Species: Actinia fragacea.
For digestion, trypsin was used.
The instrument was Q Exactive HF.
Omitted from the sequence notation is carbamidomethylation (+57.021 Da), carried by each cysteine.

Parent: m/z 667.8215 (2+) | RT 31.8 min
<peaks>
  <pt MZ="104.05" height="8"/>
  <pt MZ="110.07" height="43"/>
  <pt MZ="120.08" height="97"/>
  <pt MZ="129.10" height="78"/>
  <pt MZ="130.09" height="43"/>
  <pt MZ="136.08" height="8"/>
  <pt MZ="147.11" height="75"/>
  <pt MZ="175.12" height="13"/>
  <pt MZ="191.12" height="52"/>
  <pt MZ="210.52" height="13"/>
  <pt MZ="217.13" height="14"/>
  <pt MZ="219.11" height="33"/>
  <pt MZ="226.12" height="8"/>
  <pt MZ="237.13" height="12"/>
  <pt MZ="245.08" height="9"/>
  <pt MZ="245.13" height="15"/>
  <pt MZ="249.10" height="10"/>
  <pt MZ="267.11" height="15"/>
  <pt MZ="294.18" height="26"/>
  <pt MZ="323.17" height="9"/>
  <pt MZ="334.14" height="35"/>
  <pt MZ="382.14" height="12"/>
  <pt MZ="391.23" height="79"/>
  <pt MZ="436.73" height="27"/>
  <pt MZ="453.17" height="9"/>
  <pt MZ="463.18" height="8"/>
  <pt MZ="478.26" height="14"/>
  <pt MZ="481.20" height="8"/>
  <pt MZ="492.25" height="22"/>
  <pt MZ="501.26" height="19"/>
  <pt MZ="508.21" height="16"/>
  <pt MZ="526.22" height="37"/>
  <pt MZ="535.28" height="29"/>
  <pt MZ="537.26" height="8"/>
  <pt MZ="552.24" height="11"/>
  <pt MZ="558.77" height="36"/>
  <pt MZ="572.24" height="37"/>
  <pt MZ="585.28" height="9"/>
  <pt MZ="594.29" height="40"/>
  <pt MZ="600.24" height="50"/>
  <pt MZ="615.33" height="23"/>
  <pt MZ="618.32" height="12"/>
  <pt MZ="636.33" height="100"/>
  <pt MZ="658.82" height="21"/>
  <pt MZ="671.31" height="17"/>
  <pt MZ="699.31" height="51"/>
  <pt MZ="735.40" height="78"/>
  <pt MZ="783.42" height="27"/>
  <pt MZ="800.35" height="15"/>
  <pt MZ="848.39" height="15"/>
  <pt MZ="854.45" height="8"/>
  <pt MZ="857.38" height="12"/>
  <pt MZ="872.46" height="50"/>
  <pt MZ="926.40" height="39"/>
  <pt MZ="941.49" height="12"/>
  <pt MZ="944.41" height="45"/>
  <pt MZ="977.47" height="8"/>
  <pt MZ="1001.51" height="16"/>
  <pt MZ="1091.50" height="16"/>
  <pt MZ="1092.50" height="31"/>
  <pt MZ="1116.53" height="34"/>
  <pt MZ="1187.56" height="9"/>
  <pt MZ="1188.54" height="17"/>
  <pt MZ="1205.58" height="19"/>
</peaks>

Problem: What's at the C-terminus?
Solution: Lysine, symbol K.

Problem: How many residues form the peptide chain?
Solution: Length: 12 residues.

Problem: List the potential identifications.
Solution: {"FADEHVTGSPFK": "99%"}

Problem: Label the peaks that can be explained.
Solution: {"imm(H)": 110.07, "imm(F)": 120.08, "y1-H2O": 129.10, "y1-NH3": 130.09, "y1": 147.11, "a2": 191.12, "int(PF-CO)": 217.13, "b2": 219.11, "int(HV)": 237.13, "int(DE)": 245.08, "int(PF)": 245.13, "int(EH-H2O)": 249.10, "int(EH)": 267.11, "y2": 294.18, "b3": 334.14, "int(DEH)": 382.14, "y3": 391.23, "y8++": 436.73, "int(ADEH)": 453.17, "b4": 463.18, "y4": 478.26, "int(DEHV)": 481.20, "y9-H2O++": 492.25, "y9++": 501.26, "y5": 535.28, "y10++": 558.77, "a5": 572.24, "y11-H2O++": 585.28, "y11++": 594.29, "b5": 600.24, "y6-H2O": 618.32, "y6": 636.33, "prec-H2O++": 658.82, "a6": 671.31, "b6": 699.31, "y7": 735.40, "b7": 800.35, "y8-H2O": 854.45, "b8": 857.38, "y8": 872.46, "b9-H2O": 926.40, "b9": 944.41, "y9": 1001.51, "y10": 1116.53, "y11": 1187.56, "b11": 1188.54}

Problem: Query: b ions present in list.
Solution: b2, b3, b4, b5, b6, b7, b8, b9 and b11.